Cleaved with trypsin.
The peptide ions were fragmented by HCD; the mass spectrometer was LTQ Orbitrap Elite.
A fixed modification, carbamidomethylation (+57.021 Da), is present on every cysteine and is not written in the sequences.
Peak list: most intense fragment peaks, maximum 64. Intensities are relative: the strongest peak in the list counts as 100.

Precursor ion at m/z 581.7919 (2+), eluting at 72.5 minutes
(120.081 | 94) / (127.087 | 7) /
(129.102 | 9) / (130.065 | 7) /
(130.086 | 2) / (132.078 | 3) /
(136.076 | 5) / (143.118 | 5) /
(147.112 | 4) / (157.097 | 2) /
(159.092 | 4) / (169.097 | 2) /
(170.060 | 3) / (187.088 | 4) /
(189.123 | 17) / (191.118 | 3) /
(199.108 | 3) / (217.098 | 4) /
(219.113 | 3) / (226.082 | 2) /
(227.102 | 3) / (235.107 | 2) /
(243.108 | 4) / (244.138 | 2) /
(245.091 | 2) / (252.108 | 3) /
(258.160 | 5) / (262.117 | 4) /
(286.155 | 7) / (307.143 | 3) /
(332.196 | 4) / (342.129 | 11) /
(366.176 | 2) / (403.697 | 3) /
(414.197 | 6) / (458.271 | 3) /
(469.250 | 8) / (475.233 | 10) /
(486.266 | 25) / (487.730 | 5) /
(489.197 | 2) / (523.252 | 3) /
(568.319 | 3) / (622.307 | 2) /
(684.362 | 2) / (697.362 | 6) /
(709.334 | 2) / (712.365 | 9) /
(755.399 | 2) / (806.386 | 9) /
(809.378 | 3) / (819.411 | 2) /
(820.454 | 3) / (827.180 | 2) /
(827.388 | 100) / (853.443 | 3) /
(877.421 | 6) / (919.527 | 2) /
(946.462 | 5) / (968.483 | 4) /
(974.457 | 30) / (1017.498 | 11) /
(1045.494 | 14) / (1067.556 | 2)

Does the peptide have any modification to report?
Negative.

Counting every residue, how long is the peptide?
The peptide is 10 residues long.

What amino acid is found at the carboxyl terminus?
That is lysine (K).

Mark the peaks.
120.081 immonium F, 129.102 y1-H2O, 130.086 y1-NH3, 147.112 y1, 159.092 immonium W, 258.160 a2, 286.155 b2, 307.143 y2, 403.697 y7++, 475.233 y4, 523.252 y9-H2O++, 622.307 y5, 709.334 y6, 806.386 y7, 877.421 y8, 1045.494 y9-H2O

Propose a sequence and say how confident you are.
VWAPSFPACK (confidence 99%)

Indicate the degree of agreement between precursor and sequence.
Computed m/z 581.7893, giving +4.4 ppm error.

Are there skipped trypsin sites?
Missed sites: 0.

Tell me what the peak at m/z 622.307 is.
The m/z 622.307 peak is y5, meaning the last 5 residues (FPACK), charge 1+.